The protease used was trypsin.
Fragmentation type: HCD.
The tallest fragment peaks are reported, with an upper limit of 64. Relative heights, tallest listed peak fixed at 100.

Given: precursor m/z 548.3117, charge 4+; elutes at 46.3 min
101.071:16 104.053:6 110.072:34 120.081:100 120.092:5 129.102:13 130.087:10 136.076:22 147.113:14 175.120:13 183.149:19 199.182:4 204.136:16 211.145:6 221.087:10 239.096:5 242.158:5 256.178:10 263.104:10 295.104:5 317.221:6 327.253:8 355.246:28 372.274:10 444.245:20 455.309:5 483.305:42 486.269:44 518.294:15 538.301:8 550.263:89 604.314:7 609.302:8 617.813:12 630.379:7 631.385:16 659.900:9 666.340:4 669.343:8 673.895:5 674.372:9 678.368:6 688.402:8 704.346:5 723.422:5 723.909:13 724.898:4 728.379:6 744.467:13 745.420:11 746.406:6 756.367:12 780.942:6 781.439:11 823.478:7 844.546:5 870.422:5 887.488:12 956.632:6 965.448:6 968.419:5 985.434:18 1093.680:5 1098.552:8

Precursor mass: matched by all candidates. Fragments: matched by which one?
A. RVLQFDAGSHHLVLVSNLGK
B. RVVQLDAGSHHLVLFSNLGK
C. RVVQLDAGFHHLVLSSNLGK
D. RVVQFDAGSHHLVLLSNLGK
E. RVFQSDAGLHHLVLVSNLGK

RVVQFDAGSHHLVLLSNLGK, listed as D. How many b and y ions match? 7 for A, 8 for B, 8 for C, 16 for D and 5 for E.

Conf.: high
What each peak is:
mz,ion
101.071,imm Q
110.072,imm H
120.081,imm F
129.102,y1-H2O
130.087,y1-NH3
147.113,y1
204.136,y2
242.158,b4^2
256.178,b2
263.104,internal FD
317.221,y3
327.253,a3
355.246,b3
455.309,a4
483.305,b4
518.294,y5
609.302,b11-NH3^2
617.813,b11^2
630.379,b5
631.385,y6
723.422,y14^2
728.379,b6-NH3
744.467,y7
780.942,y15^2
781.439,y15^2 13C
956.632,y9
1093.680,y10